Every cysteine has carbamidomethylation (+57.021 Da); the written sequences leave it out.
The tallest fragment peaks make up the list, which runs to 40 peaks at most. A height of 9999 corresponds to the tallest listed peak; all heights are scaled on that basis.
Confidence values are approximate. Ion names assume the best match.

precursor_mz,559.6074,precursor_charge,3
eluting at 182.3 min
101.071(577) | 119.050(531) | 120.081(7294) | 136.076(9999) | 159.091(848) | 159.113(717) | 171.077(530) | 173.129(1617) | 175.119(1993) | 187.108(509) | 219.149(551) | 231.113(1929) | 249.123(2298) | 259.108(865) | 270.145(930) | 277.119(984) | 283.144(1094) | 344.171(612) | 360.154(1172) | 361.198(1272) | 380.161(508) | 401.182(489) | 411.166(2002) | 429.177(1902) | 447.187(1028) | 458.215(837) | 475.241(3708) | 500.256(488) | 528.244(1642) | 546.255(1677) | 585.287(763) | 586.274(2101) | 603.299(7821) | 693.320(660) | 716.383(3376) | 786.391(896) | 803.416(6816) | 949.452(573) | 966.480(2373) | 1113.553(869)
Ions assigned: 175.119 -> y1 +R, 361.198 -> y2 +W, 475.241 -> y3 +N, 603.299 -> y4 +Q, 716.383 -> y5 +L, 803.416 -> y6 +S, 966.480 -> y7 +Y, 1113.553 -> y8 +F, 277.119 -> b2 +EF, 344.171 -> y2-NH3, 458.215 -> y3-NH3, 585.287 -> y4-H2O, 586.274 -> y4-NH3, 786.391 -> y6-NH3, 949.452 -> y7-NH3, 259.108 -> b2-H2O, 360.154 -> b3-H2O, 447.187 -> b4-H2O, 546.255 -> b5-H2O, 693.320 -> b6-H2O, 249.123 -> a2, 159.113 -> internal-SV-CO, 187.108 -> internal-SV, 101.071 -> immonium Q, 120.081 -> immonium F, 136.076 -> immonium Y, 159.091 -> immonium W
Match: EFTSVFYSLQNWR (99%)
Precursor mass error: +0.5 ppm
Residues whose order the peaks leave open: E1-F2, T3-V5

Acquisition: Protein digestion was performed with trypsin. Acquisition instrument: Q Exactive.